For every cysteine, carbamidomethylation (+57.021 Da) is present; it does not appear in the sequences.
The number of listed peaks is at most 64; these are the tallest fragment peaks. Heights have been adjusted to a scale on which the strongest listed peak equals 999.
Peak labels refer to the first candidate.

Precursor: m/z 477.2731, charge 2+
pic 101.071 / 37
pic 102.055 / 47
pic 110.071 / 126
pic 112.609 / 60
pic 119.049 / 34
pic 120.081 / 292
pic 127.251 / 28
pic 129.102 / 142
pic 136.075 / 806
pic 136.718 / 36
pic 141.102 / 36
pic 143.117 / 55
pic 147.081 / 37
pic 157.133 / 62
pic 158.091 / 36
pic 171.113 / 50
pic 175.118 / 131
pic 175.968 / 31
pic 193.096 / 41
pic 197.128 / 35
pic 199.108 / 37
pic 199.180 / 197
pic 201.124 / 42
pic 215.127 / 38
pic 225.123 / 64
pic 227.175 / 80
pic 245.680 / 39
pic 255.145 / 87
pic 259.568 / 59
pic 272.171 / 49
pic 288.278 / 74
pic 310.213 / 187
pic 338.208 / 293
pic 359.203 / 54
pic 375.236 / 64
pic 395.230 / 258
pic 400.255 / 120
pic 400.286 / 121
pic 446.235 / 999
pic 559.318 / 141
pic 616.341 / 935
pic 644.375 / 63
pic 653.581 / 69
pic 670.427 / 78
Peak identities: immonium Q at 101.071, int(IG-CO) at 143.117, y1-NH3 at 158.091, int(IG) at 171.113, y1 at 175.118, a2 at 197.128, int(LI-CO) at 199.180, int(IS) at 201.124, b2 at 225.123, int(LI) at 227.175, y2-NH3 at 255.145, y2 at 272.171, a3 at 310.213, b3 at 338.208, y3 at 359.203, b4 at 395.230, y4 at 446.235, y5 at 559.318, y6 at 616.341
What it could be:
1) (pyro)-QLIGISSPR - 0.99
Mass error: -2.7 ppm
Explained intensity: 60%
Cleavages seen: 7 of 8
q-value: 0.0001
Protein's organism: Schistosoma mansoni
Stretches of unproven order: Q1-L2

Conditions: Taxon: Schistosoma mansoni. Experimental condition: material: esophageal fragment of adult worm; time: adult, 45 days after mouse infection. Protease: trypsin. The mass spectrometer used for acquisition was Q Exactive HF.